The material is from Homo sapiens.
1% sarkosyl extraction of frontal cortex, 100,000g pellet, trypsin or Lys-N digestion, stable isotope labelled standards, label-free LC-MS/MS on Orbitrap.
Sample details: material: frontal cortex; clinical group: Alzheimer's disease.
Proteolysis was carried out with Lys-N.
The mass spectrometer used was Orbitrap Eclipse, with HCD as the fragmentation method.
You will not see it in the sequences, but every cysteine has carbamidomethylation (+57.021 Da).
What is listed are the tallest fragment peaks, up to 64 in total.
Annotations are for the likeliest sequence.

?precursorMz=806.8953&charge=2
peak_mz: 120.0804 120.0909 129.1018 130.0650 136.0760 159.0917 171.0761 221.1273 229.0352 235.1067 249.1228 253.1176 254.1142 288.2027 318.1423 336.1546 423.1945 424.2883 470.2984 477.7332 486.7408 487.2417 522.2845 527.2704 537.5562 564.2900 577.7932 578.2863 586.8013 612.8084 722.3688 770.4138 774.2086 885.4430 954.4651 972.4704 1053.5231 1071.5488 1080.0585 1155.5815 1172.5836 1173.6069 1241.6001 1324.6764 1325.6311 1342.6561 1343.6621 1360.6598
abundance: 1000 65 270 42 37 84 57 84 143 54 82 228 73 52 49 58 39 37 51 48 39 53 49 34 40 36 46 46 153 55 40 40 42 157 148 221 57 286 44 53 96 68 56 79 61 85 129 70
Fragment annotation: imm. F at 120.0804; b9 at 1071.5488; y2 at 253.1176; b8 at 972.4704; b7 at 885.4430; b10++ at 586.8013; b8-H2O at 954.4651; b12-NH3 at 1343.6621; b10 at 1172.5836; b12-H2O at 1342.6561; imm. W at 159.0917; internal TF-CO at 221.1273; internal TF at 249.1228; b12 at 1360.6598; y3-H2O at 336.1546; b9-H2O at 1053.5231; b11-H2O at 1241.6001; y2-H2O at 235.1067; b10-NH3 at 1155.5815; b4 at 470.2984; b8-H2O++ at 477.7332; b10-NH3++ at 578.2863; b10-H2O++ at 577.7932; b6 at 770.4138; y4-H2O at 423.1945; b8++ at 486.7408; b9-H2O++ at 527.2704
Leading candidate: KLLDNWDSVTSTFS
Probability: 99%
Chemical formula: C72H109N17O25
Theoretical neutral mass: 1611.7781 Da
Precursor mass error: -1.2 ppm
Explained intensity: 71%
Protein: Apolipoprotein A-I (APOA1, P02647)
Neutral mass: 1611.776 Da